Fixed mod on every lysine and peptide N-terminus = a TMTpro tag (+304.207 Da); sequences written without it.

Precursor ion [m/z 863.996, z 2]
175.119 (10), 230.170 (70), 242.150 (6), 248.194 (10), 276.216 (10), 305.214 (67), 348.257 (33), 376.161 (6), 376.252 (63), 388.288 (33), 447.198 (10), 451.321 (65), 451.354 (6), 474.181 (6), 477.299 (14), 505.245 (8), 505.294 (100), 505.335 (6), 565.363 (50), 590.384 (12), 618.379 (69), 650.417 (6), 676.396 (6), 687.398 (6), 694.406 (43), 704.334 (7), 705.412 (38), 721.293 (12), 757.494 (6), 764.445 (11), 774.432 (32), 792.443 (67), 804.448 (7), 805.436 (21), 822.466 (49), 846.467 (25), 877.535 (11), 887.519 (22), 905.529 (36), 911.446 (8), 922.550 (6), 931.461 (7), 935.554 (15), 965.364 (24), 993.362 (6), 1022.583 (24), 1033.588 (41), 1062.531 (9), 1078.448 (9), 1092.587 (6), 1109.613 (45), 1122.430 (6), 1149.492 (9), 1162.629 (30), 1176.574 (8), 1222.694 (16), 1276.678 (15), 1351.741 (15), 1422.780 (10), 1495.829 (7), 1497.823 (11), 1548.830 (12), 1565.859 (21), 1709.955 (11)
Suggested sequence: AEISSIQENK
Probability: 99%
Share of listed intensity explained: 72%; Source protein: Ankycorbin (Rai14, Q9EP71); Protein positions: 314-323; Species: Mus musculus; Order not shown by the fragments: none
Fragment assignments:
internal IQ 242.150
intact tag 305.214
a1 348.257
b1 376.252
y1 451.321
a2 477.299
b2 505.294
y2 565.363
a3 590.384
b3 618.379
y3-H2O 676.396
b4-H2O 687.398
y3 694.406
b4 705.412
a5 764.445
b5-H2O 774.432
b5 792.443
y4-H2O 804.448
y4-NH3 805.436
y4 822.466
a6 877.535
b6-H2O 887.519
b6 905.529
y5 935.554
y6 1022.583
b7 1033.588
y7-NH3 1092.587
y7 1109.613
b8 1162.629
y8 1222.694
b9 1276.678
y9 1351.741

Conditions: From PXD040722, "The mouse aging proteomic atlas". The sample material stems from Mus musculus. Recorded for this sample: strain: C57BL/6J; genotype: wild type; mixed in run: ages 6, 15, 24 and 30 months. Peptides were generated by digestion with trypsin. Measured on Orbitrap Fusion Lumos.